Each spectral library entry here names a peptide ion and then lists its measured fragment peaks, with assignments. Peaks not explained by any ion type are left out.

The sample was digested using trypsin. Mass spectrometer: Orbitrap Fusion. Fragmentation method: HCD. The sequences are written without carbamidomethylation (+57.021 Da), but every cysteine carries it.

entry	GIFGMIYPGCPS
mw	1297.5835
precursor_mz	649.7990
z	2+
# mass/charge  abundance %  Annotation
120.081  29  F immonium
133.043  5  C(cam) immonium
136.076  15  Y immonium
143.118  12  a2
203.103  100  y2
315.113  50  int. PGC
336.138  5  int. FGM
363.134  11  y3
375.203  6  b4
478.177  15  int. YPGC
478.249  10  a5
499.199  5  y5-H2O
506.244  13  b5
517.209  54  y5
591.333  5  a6
619.328  7  b6
680.272  29  y6
1096.494  5  b10
//
Probability: 99%

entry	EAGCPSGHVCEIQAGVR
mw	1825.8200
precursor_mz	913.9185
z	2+
# mass/charge  abundance %  Annotation
175.119  47  y1
201.089  17  b2
257.124  28  int. QAG
331.207  19  y3
418.139  30  b4
530.303  37  y5
705.353  79  y13++
796.304  34  b8
904.914  60  p-H2O++
932.462  78  y8
1031.533  41  y9
1225.606  28  y11
1409.692  100  y13
//
Probability: 99%

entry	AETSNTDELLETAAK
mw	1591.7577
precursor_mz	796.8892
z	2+
# mass/charge  abundance %  Annotation
147.112  57  y1
173.091  67  a2
201.086  100  b2
201.122  22  y2-NH3
216.096  16  int. NT
218.148  25  y2
284.122  20  b3-H2O
289.186  24  y3
302.133  29  b3
371.154  15  b4-H2O
373.206  20  y4-NH3
390.233  43  y4
519.274  38  y5
632.358  28  y6
745.444  20  y7
874.482  20  y8
989.509  33  y9
1090.552  33  y10
1204.594  25  y11
1291.629  19  y12
//
Probability: 99%

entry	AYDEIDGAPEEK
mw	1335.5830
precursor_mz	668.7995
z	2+
# mass/charge  abundance %  Annotation
129.102  29  y1-H2O
130.086  12  y1-NH3
136.076  90  Y immonium
147.113  23  y1
207.113  100  a2
227.103  14  int. PE
235.108  27  b2
245.077  35  int. DE
258.145  12  y2-H2O
276.156  22  y2
279.098  21  int. YD
350.135  34  b3
356.146  22  int. PEE
479.178  15  b4
502.251  100  y4
630.310  39  y6
745.337  58  y7
858.420  28  y8
987.463  15  y9
1102.490  33  y10
//
Probability: 99%